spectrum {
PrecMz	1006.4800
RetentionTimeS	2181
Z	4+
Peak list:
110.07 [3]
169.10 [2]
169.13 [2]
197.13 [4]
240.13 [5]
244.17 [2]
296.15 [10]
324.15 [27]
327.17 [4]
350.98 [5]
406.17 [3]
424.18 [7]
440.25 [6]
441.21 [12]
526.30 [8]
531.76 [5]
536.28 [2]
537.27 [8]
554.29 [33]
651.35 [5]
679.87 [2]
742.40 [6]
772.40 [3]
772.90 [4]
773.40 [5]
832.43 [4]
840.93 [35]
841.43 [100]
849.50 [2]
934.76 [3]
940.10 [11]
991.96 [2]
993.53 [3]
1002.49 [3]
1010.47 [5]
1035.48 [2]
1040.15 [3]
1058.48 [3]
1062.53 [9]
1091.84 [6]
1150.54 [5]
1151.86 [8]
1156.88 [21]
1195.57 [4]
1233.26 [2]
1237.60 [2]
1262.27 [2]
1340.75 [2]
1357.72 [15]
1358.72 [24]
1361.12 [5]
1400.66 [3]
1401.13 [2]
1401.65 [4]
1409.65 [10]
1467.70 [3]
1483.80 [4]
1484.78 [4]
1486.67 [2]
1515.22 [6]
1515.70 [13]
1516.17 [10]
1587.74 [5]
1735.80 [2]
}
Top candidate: PAASNIPVVGSPN[+0.9840]PPSTHFASQNQHSYSSPPWAGQHNR [85%]; something else [15%]
Mods: deamidation on N13
Molecular formula: C176H256N54O56
Mass error: +1.6 ppm
Protein's organism: Homo sapiens
Precursor neutral mass: 4021.891 Da
Peak labels:
  110.07 immonium H
  169.10 b2
  240.13 b3
  327.17 b4
  424.18 b5-17
  440.25 PVVGS internal
  441.21 b5
  526.30 a6
  531.76 y9^2
  536.28 b6-18
  537.27 b6-17
  554.29 b6
  651.35 b7
  849.50 b9
  940.10 y25^3
  993.53 b11
  1062.53 y9
  1091.84 y30^3
  1361.12 y24^2
  1400.66 y25-18^2
  1401.13 y25-17^2
  1401.65 y25-17^2 13C
  1409.65 y25^2
  1486.67 y13
  1515.70 y27^2
  1587.74 y29^2

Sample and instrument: Organism: Homo sapiens. Proteins were proteolysed with trypsin. The fragmentation method was HCD.